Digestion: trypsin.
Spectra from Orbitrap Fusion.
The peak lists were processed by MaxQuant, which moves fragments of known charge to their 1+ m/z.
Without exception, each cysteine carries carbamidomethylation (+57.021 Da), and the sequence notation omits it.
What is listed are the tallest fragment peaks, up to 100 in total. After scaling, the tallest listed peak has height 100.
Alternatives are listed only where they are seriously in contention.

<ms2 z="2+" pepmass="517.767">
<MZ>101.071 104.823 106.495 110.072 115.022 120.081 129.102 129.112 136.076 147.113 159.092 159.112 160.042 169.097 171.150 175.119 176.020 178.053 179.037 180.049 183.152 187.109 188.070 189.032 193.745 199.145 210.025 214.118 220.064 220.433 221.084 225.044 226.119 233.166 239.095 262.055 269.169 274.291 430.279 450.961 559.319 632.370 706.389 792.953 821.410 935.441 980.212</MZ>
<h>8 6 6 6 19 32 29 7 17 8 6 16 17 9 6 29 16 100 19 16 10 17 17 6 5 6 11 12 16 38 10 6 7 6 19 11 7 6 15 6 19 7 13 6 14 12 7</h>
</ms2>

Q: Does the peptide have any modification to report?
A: Negative.

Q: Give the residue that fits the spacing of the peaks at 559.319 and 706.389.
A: The gap amounts to 147.070; the matching residue is phenylalanine (F) at residue mass 147.068.

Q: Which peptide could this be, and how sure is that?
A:
- VNDFEAAIR - 0.99

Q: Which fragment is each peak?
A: 120.08 is imm F, 129.11 is imm R, 175.12 is y1, 214.12 is b2, 430.28 is y4, 559.32 is y5, 706.39 is y6, 821.41 is y7, 935.44 is y8

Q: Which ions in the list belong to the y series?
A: y1, y4, y5, y6, y7 and y8.

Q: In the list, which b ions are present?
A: b2.

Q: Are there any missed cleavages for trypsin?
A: No, none.